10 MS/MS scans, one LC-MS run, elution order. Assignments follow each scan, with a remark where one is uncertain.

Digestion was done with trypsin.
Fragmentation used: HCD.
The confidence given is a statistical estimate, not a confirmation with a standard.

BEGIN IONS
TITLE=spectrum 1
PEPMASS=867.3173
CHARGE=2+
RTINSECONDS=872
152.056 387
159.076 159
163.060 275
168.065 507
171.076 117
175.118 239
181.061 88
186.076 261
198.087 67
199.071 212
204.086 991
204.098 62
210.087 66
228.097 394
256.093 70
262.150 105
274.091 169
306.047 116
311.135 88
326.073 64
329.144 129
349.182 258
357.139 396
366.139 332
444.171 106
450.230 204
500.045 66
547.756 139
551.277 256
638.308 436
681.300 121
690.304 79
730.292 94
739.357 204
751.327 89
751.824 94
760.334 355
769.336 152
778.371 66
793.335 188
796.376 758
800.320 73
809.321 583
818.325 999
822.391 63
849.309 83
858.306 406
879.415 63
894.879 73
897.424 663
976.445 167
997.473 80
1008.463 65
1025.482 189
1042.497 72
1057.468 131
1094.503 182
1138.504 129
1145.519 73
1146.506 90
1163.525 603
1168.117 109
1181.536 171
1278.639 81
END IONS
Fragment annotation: {"175.12": "y1", "262.15": "y2", "349.18": "y3", "450.23": "y4", "551.28": "y5", "638.31": "y6", "739.36": "y7", "796.38": "y8", "897.42": "y9", "1025.48": "y10", "159.08": "b2", "326.07": "b3", "778.37": "y8-H2O", "879.42": "y9-H2O", "1008.46": "y10-NH3", "1094.50": "y11-H3PO4", "547.76": "y11-H3PO4++", "1181.54": "y12-H3PO4", "228.10": "b3-H3PO4", "357.14": "b4-H3PO4", "444.17": "b5-H3PO4", "818.33": "p-H3PO4++", "858.31": "p-H2O++"}
Proposed sequence: TGS[+79.9663]ESS[+79.9663]QTGTSTTSSR
Probability correct: 0.98

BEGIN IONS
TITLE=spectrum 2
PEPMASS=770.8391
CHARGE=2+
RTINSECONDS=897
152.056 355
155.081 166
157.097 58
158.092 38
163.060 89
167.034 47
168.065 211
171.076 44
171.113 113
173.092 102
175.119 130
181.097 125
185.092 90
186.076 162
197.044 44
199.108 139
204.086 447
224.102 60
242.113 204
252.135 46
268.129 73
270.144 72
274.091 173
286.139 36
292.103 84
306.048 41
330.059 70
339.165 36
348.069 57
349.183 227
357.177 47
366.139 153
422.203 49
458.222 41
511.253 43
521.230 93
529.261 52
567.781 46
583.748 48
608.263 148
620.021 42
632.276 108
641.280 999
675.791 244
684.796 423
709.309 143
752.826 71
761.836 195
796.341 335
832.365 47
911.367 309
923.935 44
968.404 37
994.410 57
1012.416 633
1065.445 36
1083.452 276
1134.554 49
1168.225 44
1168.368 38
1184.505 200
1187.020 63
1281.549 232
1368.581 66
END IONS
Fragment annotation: {"175.12": "y1", "349.18": "y3", "521.23": "y5", "608.26": "y6", "709.31": "y7", "796.34": "y8", "911.37": "y9", "1012.42": "y10", "1083.45": "y11", "1184.51": "y12", "1281.55": "y13", "641.28": "y13++", "1368.58": "y14", "684.80": "y14++", "173.09": "b2", "357.18": "b4", "458.22": "b5", "529.26": "b6", "832.37": "b9", "158.09": "y1-NH3", "994.41": "y10-H2O", "1065.45": "y11-H2O", "583.75": "y12-H2O++", "632.28": "y13-H2O++", "675.79": "y14-H2O++", "155.08": "b2-H2O", "242.11": "b3-H2O", "339.17": "b4-H2O", "511.25": "b6-H2O", "761.84": "p-H2O++", "157.10": "internal-SP-CO", "171.11": "internal-PT-CO", "181.10": "internal-PT-H2O", "185.09": "internal-SP", "199.11": "internal-PT", "252.14": "internal-PTA-H2O", "268.13": "internal-TSP-H2O", "270.14": "internal-PTA", "286.14": "internal-TSP"}
Proposed sequence: ATSPTATDSTSGDSSR
Probability correct: 0.99
Peptide ends: one end was not made by the enzyme

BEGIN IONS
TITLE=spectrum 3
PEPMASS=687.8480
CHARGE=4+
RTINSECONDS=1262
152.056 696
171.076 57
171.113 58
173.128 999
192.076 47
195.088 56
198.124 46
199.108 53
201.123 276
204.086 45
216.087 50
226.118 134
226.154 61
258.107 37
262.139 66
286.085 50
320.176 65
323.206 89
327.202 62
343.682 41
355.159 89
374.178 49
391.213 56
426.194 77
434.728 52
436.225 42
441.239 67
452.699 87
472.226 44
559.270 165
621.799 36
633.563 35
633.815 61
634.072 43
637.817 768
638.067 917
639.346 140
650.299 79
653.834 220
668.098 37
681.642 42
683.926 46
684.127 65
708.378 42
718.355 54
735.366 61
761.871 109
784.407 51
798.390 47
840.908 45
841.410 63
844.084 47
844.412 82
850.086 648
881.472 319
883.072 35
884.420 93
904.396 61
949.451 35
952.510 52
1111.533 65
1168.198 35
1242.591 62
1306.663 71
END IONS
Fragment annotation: {"262.14": "y2", "559.27": "y5", "881.47": "y8", "441.24": "y8++", "952.51": "y9", "1306.66": "y12", "653.83": "y12++", "436.23": "y12+++", "718.36": "y13++", "761.87": "y14++", "840.91": "y16++", "884.42": "y17++", "1111.53": "y22++", "850.09": "y25+++", "637.82": "y25++++", "201.12": "b2", "173.13": "a2", "171.11": "internal-PT-CO", "198.12": "internal-PQ-CO", "199.11": "internal-PT", "226.12": "internal-PQ", "226.15": "internal-KP", "258.11": "internal-QE", "323.21": "internal-PPK", "327.20": "internal-PTK", "355.16": "internal-EPQ", "426.19": "internal-PQEA", "638.07": "y25++++ isotope", "841.41": "y16++ isotope"}
Proposed sequence: SLPTKPTQGASSASEPQEAPPKPAEDK
Probability correct: 0.90
Peptide ends: one end was not made by the enzyme

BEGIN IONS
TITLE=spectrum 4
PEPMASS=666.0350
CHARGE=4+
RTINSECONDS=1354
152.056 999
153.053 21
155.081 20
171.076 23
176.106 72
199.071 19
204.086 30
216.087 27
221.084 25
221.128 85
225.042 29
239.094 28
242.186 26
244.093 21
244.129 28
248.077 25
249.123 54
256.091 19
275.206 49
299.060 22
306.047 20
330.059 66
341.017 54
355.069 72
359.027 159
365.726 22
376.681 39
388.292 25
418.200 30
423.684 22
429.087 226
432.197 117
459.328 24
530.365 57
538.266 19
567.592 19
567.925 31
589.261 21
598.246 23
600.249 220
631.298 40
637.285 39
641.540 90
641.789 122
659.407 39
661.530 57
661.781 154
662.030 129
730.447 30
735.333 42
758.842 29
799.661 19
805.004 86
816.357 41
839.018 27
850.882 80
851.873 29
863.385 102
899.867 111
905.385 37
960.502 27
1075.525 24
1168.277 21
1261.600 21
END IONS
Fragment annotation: {"275.21": "y2", "388.29": "y3", "459.33": "y4", "530.37": "y5", "659.41": "y6", "730.45": "y7", "365.73": "y7++", "960.50": "y9", "1075.53": "y10", "538.27": "y10++", "1261.60": "y12", "631.30": "y12++", "899.87": "y17++", "600.25": "y17+++", "805.00": "y22+++", "249.12": "b2", "735.33": "b6", "863.39": "b7", "432.20": "b7++", "839.02": "b23+++", "758.84": "y15-H3PO4++", "850.88": "y17-H3PO4++", "589.26": "b5-H2O", "423.68": "b7-NH3++", "221.13": "a2", "641.54": "p-H3PO4++++", "661.53": "p-H2O++++", "661.78": "p-NH3++++", "641.79": "p-H3PO4++++ isotope", "662.03": "p-NH3++++ isotope"}
Proposed sequence: FTDKDQQPSGS[+79.9663]EGEDDDAEAALKK
Probability correct: 0.85
Other contenders: FTDKDQQPS[+79.9663]GSEGEDDDAEAALKK [0.10]
Positional isomers that this scan does not fully resolve.

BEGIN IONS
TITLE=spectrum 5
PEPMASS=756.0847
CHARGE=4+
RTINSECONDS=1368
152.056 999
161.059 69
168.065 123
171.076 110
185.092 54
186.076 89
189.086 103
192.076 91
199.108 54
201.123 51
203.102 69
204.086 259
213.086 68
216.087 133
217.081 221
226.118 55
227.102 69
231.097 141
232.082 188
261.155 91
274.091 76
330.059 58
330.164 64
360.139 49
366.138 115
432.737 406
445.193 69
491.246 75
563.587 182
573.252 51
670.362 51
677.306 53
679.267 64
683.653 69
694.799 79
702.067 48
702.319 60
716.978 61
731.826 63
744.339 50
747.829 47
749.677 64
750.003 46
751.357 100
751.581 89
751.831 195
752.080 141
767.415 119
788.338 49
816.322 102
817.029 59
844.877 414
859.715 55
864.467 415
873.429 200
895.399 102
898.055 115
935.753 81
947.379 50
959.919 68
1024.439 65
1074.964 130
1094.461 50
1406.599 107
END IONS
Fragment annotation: {"261.16": "y2", "491.25": "y4", "677.31": "y6", "873.43": "y8", "731.83": "y13++", "844.88": "y15++", "563.59": "y15+++", "895.40": "y16++", "959.92": "y17++", "1024.44": "y18++", "750.00": "y20+++", "817.03": "y22+++", "859.72": "y23+++", "898.06": "y24+++", "935.75": "y25+++", "702.07": "y25++++", "217.08": "b2", "330.16": "b3", "445.19": "b4", "573.25": "b5", "1074.96": "b19++", "716.98": "b19+++", "694.80": "y12-NH3++", "189.09": "a2", "751.58": "p-H2O++++", "751.83": "p-NH3++++", "360.14": "internal-TEE", "679.27": "internal-PEGEEH", "702.32": "y25++++ isotope", "752.08": "p-NH3++++ isotope"}
Proposed sequence: TDLDQSNVTEETPEGEEHHPVADTENK
Probability correct: 0.99
Peptide ends: one end was not made by the enzyme

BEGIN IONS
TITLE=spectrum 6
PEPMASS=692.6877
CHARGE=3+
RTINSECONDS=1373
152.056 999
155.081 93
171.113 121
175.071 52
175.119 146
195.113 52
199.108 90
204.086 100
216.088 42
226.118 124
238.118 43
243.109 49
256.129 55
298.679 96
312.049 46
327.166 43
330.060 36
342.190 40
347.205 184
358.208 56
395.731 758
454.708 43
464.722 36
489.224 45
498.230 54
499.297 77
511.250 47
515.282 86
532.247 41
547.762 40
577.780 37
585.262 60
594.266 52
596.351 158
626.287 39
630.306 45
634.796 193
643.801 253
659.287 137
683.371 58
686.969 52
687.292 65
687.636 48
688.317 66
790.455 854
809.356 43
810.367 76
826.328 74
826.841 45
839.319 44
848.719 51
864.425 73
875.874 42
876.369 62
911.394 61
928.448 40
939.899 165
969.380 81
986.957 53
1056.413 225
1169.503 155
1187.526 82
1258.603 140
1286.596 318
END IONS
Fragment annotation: {"175.12": "y1", "499.30": "y5", "596.35": "y6", "298.68": "y6++", "347.21": "y7++", "790.46": "y8", "395.73": "y8++", "175.07": "b2", "1187.53": "b12", "594.27": "b12++", "1286.60": "b13", "643.80": "b13++", "585.26": "b12-H2O++", "634.80": "b13-H2O++", "864.43": "b18-H2O++", "1258.60": "a13", "171.11": "internal-AV", "195.11": "internal-PP"}
Proposed sequence: SSPSNRPSGETSVPPPPAVGR
Probability correct: 0.90
Peptide ends: one end was not made by the enzyme

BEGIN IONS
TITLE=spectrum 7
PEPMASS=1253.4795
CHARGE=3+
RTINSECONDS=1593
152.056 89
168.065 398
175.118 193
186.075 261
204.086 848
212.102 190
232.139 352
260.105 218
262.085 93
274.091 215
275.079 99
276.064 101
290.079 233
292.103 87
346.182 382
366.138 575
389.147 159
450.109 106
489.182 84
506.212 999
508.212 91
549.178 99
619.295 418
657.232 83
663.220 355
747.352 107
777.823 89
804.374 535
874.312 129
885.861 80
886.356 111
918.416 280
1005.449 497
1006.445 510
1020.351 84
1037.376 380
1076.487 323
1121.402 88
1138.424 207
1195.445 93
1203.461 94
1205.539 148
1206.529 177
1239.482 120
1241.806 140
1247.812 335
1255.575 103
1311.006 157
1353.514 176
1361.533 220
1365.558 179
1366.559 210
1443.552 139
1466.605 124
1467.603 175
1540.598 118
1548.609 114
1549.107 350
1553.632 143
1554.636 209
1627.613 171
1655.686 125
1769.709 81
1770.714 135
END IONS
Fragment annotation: no assignments
Proposed sequence: no reliable match

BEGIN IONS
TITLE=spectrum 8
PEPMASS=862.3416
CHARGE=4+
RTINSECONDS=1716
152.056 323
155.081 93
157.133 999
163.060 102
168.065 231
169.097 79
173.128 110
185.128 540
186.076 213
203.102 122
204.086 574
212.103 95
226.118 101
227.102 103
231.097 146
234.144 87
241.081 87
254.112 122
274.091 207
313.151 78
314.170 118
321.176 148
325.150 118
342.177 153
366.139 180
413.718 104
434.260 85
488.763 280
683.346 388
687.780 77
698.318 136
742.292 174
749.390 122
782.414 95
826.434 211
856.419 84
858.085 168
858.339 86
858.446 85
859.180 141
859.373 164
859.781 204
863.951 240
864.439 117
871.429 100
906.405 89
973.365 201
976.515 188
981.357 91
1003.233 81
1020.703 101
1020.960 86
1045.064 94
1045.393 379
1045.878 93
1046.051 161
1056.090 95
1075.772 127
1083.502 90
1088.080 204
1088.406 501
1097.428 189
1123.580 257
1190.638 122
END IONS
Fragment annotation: {"234.14": "y2", "321.18": "y3", "434.26": "y4", "858.45": "y7", "1045.06": "y27+++", "1088.08": "y28+++", "185.13": "b2", "314.17": "b3", "157.13": "a2", "858.09": "p-NH3++++", "858.34": "p-NH3++++ isotope", "1088.41": "y28+++ isotope"}
Proposed sequence: ALES[+79.9663]EGRPEEQMESDNC[+57.0215]SGGDDDWTHLSSK
Probability correct: 0.25
Other contenders: ALESEGRPEEQMESDNC[+57.0215]S[+79.9663]GGDDDWTHLSSK [0.20]; ALESEGRPEEQMES[+79.9663]DNC[+57.0215]SGGDDDWTHLSSK [0.15]
Positional isomers that this scan does not fully resolve.

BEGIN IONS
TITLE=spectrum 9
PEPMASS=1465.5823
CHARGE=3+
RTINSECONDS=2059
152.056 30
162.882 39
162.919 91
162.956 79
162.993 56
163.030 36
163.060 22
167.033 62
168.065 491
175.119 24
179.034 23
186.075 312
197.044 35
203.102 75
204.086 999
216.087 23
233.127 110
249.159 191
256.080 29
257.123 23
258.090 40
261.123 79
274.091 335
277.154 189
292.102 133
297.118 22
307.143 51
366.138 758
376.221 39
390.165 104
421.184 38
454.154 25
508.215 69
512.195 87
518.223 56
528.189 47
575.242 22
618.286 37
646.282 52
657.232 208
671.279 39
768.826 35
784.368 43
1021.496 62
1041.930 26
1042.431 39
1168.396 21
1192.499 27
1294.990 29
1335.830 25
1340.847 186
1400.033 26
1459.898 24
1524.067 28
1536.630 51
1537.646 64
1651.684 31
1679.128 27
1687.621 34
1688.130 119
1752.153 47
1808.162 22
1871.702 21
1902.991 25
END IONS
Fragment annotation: {"307.14": "y2", "421.18": "y3", "508.22": "y4", "671.28": "y5", "784.37": "y6", "1536.63": "y12", "768.83": "y12++", "1651.68": "y13", "1041.93": "y17++", "1400.03": "y23++", "1687.62": "y28++", "277.15": "b2", "376.22": "b3", "1021.50": "b9", "1871.70": "y32-NH3++", "249.16": "a2", "1459.90": "p-NH3+++", "1042.43": "y17++ isotope", "1537.65": "y12 isotope", "1688.13": "y28++ isotope"}
Proposed sequence: LYVPYEQGAPC[+57.0215]ASC[+57.0215]PDNC[+57.0215]DDGLC[+57.0215]TN[+0.9840]GC[+57.0215]KYEDLYSNC[+57.0215]K
Probability correct: 0.85

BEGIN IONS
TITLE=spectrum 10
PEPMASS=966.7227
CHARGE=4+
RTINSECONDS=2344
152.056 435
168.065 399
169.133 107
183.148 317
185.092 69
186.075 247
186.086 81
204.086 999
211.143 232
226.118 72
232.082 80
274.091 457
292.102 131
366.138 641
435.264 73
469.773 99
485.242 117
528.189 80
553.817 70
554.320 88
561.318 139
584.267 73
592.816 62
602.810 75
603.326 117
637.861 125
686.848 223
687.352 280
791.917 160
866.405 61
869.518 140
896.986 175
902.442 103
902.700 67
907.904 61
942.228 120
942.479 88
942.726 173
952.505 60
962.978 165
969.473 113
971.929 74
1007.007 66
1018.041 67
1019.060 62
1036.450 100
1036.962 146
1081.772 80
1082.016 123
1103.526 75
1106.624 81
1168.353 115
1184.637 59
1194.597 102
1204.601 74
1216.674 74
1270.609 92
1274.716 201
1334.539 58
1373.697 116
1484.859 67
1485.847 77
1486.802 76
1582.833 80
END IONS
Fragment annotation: {"869.52": "y8", "435.26": "y8++", "1204.60": "y11", "602.81": "y11++", "686.85": "y13++", "1582.83": "y15", "791.92": "y15++", "896.99": "y17++", "1018.04": "y19++", "584.27": "b6", "1334.54": "b13", "971.93": "b20++", "1036.45": "b21++", "469.77": "y9-H3PO4++", "1106.62": "y11-H3PO4", "553.82": "y11-H3PO4++", "1274.72": "y13-H3PO4", "637.86": "y13-H3PO4++", "1484.86": "y15-H3PO4", "952.51": "y18-H2O++", "1216.67": "y25-H3PO4++", "866.41": "b19-H3PO4++", "942.23": "p-H3PO4++++", "186.09": "internal-AGG", "554.32": "y11-H3PO4++ isotope", "687.35": "y13++ isotope", "942.48": "p-H3PO4++++ isotope", "942.73": "p-H3PO4++++ 2nd isotope"}
Proposed sequence: GSNPLDGRDS[+79.9663]PSAGGPVGQLEPIPIPAPAS[+79.9663]PGTRPTLK
Probability correct: 0.75